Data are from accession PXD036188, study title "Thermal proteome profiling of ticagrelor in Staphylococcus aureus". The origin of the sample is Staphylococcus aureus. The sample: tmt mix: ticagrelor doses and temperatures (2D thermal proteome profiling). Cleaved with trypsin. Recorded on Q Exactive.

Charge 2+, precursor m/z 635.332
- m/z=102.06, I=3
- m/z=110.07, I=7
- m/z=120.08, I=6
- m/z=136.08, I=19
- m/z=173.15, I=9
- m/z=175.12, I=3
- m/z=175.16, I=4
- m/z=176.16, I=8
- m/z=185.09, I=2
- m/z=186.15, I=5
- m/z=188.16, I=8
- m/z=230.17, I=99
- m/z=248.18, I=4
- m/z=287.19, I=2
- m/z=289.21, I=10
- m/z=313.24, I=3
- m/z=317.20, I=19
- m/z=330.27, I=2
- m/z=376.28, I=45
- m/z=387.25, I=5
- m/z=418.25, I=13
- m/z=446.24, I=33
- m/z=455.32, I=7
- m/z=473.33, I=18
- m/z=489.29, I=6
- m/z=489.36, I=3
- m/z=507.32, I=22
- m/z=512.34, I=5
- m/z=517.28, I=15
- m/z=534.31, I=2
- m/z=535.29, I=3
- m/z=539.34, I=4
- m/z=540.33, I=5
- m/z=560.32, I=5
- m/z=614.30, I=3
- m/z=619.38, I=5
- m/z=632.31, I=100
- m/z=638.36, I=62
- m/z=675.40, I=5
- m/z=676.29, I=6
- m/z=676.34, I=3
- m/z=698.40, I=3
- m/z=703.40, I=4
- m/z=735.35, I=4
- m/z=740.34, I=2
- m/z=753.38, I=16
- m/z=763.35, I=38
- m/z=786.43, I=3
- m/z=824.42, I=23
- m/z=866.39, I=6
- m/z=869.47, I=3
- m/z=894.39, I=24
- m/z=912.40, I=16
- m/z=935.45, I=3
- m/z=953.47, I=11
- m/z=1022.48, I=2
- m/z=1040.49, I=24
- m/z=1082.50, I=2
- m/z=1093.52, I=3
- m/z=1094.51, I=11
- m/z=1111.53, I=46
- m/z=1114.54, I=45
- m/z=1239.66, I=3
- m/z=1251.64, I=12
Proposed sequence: [TMT6plex]-SEADMMK[TMT6plex] (prob. 99%)
Formula: C47[13C]8H94N10[15N]2O17S2
Calculated mass: 1268.6510 Da
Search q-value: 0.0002
Source protein: DNA-directed RNA polymerase subunit alpha (rpoA, P66705)
Location: 281-287
Protein's organism: Staphylococcus aureus
Neutral mass: 1268.649 Da
Stretches of unproven order: none
Fragment annotation: 102.06 -> imm E, 230.17 -> whole tag, 289.21 -> a1, 317.20 -> b1, 376.28 -> y1, 418.25 -> a2, 446.24 -> b2, 489.29 -> a3, 507.32 -> y2, 517.28 -> b3, 614.30 -> b4-H2O, 632.31 -> b4, 638.36 -> y3, 735.35 -> a5, 753.38 -> y4, 763.35 -> b5, 824.42 -> y5, 866.39 -> a6, 894.39 -> b6, 935.45 -> y6-H2O, 953.47 -> y6